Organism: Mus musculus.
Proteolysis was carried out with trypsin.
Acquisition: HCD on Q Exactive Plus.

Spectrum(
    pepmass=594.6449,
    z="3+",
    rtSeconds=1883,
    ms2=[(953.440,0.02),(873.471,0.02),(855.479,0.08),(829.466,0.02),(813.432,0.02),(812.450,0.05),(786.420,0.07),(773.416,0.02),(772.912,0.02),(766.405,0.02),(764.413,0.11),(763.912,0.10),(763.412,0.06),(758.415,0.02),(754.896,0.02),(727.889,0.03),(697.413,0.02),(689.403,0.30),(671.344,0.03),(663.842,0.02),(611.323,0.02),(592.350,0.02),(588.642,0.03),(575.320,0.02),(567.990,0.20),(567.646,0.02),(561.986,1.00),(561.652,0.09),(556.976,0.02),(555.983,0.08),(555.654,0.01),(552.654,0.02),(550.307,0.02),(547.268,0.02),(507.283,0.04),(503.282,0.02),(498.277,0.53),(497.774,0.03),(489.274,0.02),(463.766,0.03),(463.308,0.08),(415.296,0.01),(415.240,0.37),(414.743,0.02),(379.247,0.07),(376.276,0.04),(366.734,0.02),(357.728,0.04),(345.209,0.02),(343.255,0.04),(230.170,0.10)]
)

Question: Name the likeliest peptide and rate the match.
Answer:
  (tmt)-ISQRDPS(ph)PESK(tmt): 0.99

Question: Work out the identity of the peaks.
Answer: whole tag 230.170; b1 343.255; y4++ 345.209; b4++ 357.728; y1 376.276; b5++ 415.240; y2 463.308; b6++ 463.766; b7-H3PO4++ 498.277; b7++ 547.268; precursor-H3PO4+++ 561.986; y3-NH3 575.320; precursor-H2O+++ 588.642; y3 592.350; b9-H3PO4++ 611.323; y4 689.403; b4-NH3 697.413; b5-NH3 812.450; b5 829.466; y6-H3PO4 855.479

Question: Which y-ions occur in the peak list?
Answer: y1, y2, y3 and y4.

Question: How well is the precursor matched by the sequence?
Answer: Since the calculated m/z is 594.6448, the error works out to +0.1 ppm.

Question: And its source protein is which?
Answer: Polyhomeotic-like protein 3 (Phc3, Q8CHP6), residues 255 to 265.

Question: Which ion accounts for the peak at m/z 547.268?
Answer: The peak at m/z 547.268 is assigned to b7++, which represents the first 7 residues (ISQRDPS), charge 2+.